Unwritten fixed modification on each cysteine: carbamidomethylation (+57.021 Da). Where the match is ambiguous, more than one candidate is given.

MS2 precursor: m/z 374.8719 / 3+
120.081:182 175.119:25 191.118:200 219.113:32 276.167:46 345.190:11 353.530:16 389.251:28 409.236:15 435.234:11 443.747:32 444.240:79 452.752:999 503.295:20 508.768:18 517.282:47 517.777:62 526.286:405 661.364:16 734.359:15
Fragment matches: 120.081 imm(F) | 175.119 y1+ | 191.118 a2+ | 219.113 b2+ | 276.167 y2+ | 389.251 y3+ | 409.236 y7++ | 443.747 y8-H2O++ | 444.240 b4-H2O+ | 452.752 y8++ | 503.295 y4+ | 517.282 y9-H2O++ | 517.777 y9-NH3++ | 526.286 y9++ | 661.364 y6+ | 734.359 b7+
Suggested sequence: AFSRASNLTR, confident, 99%
PTMs: none; Chemical formula: C47H79N17O15; Theoretical neutral mass: 1121.5942 Da; Precursor error: -0.3 ppm; Intensity explained: 98%; Cleavages seen: 8 of 9; Neutral mass: 1121.594 Da; Order not shown by the fragments: A5-S6

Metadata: The sample: run type: standard. Precursors were fragmented using HCD. Origin: chemical peptide synthesis.